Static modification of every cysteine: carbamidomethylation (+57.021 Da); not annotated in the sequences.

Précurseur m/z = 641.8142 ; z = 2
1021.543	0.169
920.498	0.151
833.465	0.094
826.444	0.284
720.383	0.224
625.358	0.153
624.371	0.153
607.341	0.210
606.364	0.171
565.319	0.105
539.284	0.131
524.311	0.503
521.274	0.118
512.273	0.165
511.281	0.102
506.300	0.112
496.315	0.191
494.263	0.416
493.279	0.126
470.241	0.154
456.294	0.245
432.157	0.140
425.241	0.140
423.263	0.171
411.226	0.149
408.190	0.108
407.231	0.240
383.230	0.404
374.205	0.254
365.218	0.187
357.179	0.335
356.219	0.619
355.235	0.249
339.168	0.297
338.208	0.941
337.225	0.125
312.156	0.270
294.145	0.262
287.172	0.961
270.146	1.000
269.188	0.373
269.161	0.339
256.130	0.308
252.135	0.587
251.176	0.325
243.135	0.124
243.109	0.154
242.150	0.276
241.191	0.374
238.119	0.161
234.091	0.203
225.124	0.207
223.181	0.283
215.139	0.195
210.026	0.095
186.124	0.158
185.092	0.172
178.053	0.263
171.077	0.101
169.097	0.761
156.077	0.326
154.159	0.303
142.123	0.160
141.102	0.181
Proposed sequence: CTTSILHNLSH, 90%
Modifications: only the fixed ones
Chemical formula: C53H87N17O18S
Precursor error: +0.2 ppm
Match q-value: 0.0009
Protein: Junction plakoglobin (Jup, Q02257)
Location: 204-214
Precursor neutral mass: 1281.614 Da
Peaks accounted for:
* 156.077 = y1
* 234.091 = a2
* 243.109 = y2
* 432.157 = b4-H2O
* 470.241 = y4
* 511.281 = y9 2+
* 720.383 = y6
* 833.465 = y7
* 920.498 = y8
* 1021.543 = y9

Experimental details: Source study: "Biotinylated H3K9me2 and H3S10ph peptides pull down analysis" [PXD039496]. The biological source of the sample is Mus musculus. Mouse spermatogonial stem cells were differentiated in vitro for 48 h by co-culture with testicular somatic cells, and lysates were used for pull-down with biotinylated histone H3 peptides. Unmodified H3, H3K9me2 and H3S10ph peptide baits (three replicates each) were compared to identify modification-specific binding proteins. The sample: strain: EGFP-SSC cell line; material: spermatogonial stem cell lysate; time: 48 h differentiation co-culture; extract: biotin-streptavidin peptide pull-down, on-bead digest. Proteolytic enzyme: trypsin. The data come from Orbitrap Fusion Lumos. Fragments with a clear isotope pattern were recalculated as singly charged ions.